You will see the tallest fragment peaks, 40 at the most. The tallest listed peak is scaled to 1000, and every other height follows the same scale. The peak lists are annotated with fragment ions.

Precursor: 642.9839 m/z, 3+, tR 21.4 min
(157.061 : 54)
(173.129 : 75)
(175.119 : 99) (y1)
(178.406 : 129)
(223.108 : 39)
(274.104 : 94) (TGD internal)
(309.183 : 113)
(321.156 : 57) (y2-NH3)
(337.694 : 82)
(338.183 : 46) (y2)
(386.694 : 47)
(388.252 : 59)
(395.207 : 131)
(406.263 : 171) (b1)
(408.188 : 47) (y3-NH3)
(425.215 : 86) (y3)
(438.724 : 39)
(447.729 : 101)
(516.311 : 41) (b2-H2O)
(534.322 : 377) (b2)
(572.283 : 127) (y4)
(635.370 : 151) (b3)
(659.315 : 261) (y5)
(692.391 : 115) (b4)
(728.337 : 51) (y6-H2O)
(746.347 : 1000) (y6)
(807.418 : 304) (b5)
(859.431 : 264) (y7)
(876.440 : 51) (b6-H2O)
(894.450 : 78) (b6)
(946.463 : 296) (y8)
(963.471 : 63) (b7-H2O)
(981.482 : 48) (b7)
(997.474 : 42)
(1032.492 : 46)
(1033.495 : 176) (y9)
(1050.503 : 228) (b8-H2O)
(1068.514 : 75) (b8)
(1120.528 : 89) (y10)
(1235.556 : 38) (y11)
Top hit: [TMTpro]-TQTGDSSSISSFSYR
Estimated probability: 99%
PTMs: a TMTpro tag on the N-terminus
Calculated mass: 1925.9291 Da
Observed mass: 1925.930 Da
Residues whose order the peaks leave open: none

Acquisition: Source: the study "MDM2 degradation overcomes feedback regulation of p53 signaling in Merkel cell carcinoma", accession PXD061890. Derived from Homo sapiens. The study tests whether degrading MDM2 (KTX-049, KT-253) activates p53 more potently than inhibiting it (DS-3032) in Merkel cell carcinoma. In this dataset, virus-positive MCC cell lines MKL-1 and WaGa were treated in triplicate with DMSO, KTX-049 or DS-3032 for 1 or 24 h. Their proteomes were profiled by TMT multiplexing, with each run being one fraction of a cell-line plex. Proteolysis: trypsin. Acquired on Orbitrap Fusion Lumos with HCD.